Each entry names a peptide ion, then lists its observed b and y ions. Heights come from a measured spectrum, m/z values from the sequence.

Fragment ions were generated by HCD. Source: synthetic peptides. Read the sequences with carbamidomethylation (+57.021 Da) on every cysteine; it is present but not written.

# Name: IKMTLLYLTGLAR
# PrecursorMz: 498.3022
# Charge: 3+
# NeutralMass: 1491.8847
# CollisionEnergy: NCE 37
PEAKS
175.119;28 = y1+
242.186;7 = b2+
246.156;7 = y2+
259.158;3 = y5++
359.240;9 = y3+
373.227;2 = b3+
416.262;60 = y4+
474.274;7 = b4+
517.309;100 = y5+
587.359;12 = b5+
630.393;39 = y6+
700.443;10 = b6+
793.457;21 = y7+
863.506;16 = b7+
906.541;3 = y8+

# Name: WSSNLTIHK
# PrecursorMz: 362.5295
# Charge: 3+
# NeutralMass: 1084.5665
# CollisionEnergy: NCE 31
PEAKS
147.113;25 = y1+
199.132;3 = y3++
249.655;8 = y4++
274.119;13 = b2+
284.172;100 = y2+
306.197;4 = y5++
361.151;2 = b3+
397.256;39 = y3+
406.735;5 = y7++
450.251;6 = y8++
475.194;6 = b4+
498.303;76 = y4+
588.278;2 = b5+
611.388;19 = y5+
725.430;14 = y6+
812.462;4 = y7+

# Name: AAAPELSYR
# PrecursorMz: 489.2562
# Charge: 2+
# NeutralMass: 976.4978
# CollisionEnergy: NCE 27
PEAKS
143.081;21 = b2+
175.119;1 = y1+
214.119;10 = b3+
311.171;1 = b4+
338.182;1 = y2+
382.701;100 = y6++
418.219;19 = y7++
425.214;5 = y3+
440.214;1 = b5+
538.298;11 = y4+
553.298;1 = b6+
667.341;10 = y5+
764.394;44 = y6+
835.431;8 = y7+
906.468;1 = y8+

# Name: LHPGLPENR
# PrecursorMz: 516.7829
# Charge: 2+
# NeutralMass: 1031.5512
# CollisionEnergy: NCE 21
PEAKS
251.150;71 = b2+
289.162;2 = y2+
348.203;1 = b3+
391.711;7 = y7++
460.241;3 = y8++
515.257;3 = y4+
518.309;2 = b5+
628.341;1 = y5+
685.363;1 = y6+
744.404;1 = b7+
782.416;100 = y7+

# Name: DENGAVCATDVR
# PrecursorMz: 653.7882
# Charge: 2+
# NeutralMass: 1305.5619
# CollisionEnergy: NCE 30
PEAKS
175.119;10 = y1+
245.077;29 = b2+
274.187;47 = y2+
389.214;4 = y3+
410.703;3 = y7++
416.141;13 = b4+
487.178;9 = b5+
490.262;11 = y4+
561.299;15 = y5+
721.330;100 = y6+
820.398;64 = y7+
891.435;23 = y8+
948.457;26 = y9+
1062.500;16 = y10+

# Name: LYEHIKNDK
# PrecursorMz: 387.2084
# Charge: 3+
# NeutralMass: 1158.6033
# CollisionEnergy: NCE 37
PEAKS
147.113;97 = y1+
262.140;54 = y2+
376.183;85 = y3+
377.714;77 = y6++
442.235;11 = y7++
504.278;100 = y4+
543.256;19 = b4+
617.362;60 = y5+
754.421;23 = y6+

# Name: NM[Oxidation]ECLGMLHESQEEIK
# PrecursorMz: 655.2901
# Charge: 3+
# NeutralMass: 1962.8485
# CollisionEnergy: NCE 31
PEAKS
147.113;42 = y1+
260.197;34 = y2+
262.086;48 = b2+
391.128;16 = b3+
500.241;35 = y8++
556.783;14 = y9++
622.303;23 = y10++
650.814;100 = y11++
707.356;55 = y12++
733.373;36 = y6+
787.371;90 = y13++
851.892;77 = y14++
862.415;45 = y7+
925.410;7 = y15++
999.474;37 = y8+
1112.558;8 = y9+

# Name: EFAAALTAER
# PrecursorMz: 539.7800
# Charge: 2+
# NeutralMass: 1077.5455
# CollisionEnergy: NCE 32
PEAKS
175.119;16 = y1+
277.118;24 = b2+
304.162;6 = y2+
348.155;13 = b3+
375.199;16 = y3+
419.193;4 = b4+
476.246;61 = y4+
490.230;2 = b5+
589.330;83 = y5+
660.367;100 = y6+
731.405;70 = y7+
802.442;91 = y8+
949.510;3 = y9+

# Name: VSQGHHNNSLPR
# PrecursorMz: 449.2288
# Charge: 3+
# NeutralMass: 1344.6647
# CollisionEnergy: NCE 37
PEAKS
175.119;56 = y1+
272.172;89 = y2+
419.220;51 = y7++
472.288;18 = y4+
487.749;26 = y8++
586.331;30 = y5+
623.805;32 = y11++
700.374;94 = y6+
837.433;100 = y7+

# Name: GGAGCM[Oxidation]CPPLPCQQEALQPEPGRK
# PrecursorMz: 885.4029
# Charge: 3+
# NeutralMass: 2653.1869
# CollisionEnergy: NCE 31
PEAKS
186.087;4 = b3+
243.109;5 = b4+
342.195;6 = y6++
360.235;3 = y3+
403.139;4 = b5+
457.288;56 = y4+
462.767;2 = y8++
550.175;4 = b6+
586.331;3 = y5+
683.383;100 = y6+
710.206;13 = b7+
770.880;3 = y13++
807.258;4 = b8+
811.442;26 = y7+
819.407;42 = y14++
924.526;25 = y8+
973.002;99 = y17++
995.563;19 = y9+
1017.395;33 = b10+
1053.017;6 = y18++
1124.606;11 = y10+
1252.664;11 = y11+
1274.479;2 = b12+
1380.723;7 = y12+
1540.754;3 = y13+
1637.806;13 = y14+

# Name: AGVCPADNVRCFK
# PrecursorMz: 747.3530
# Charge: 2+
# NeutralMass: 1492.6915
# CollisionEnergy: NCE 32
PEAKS
129.066;1 = b2+
147.113;3 = y1+
228.134;13 = b3+
294.181;2 = y2+
388.165;7 = b4+
412.216;1 = y6++
454.212;3 = y3+
469.729;1 = y7++
505.248;2 = y8++
553.774;27 = y9++
610.313;5 = y4+
633.790;35 = y10++
671.282;1 = b7+
683.324;2 = y11++
709.381;3 = y5+
711.834;4 = y12++
823.424;18 = y6+
938.451;10 = y7+
1009.488;11 = y8+
1040.494;2 = b10+
1106.541;100 = y9+
1200.525;1 = b11+
1266.572;14 = y10+
1347.593;1 = b12+

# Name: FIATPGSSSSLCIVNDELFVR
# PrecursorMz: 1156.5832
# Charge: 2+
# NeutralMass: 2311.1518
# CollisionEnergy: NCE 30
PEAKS
175.119;9 = y1+
261.160;54 = b2+
332.197;30 = b3+
421.256;9 = y3+
433.245;17 = b4+
892.452;27 = y7+
940.465;100 = y17++
990.988;20 = y18++
991.521;51 = y8+
1104.605;16 = y9+
1264.635;28 = y10+
1377.719;17 = y11+
1551.784;16 = y13+
1879.922;36 = y17+

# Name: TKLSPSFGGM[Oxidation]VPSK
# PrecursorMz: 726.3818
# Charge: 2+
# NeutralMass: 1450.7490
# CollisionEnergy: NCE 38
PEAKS
147.113;20 = y1+
230.150;76 = b2+
234.145;32 = y2+
331.198;100 = y3+
343.234;43 = b3+
430.266;43 = y4+
463.226;2 = y9++
511.752;7 = y10++
634.323;9 = y6+
691.344;21 = y7+
838.413;11 = y8+
875.462;3 = b9+
925.445;16 = y9+
1022.498;45 = y10+
1109.530;12 = y11+
1222.614;9 = y12+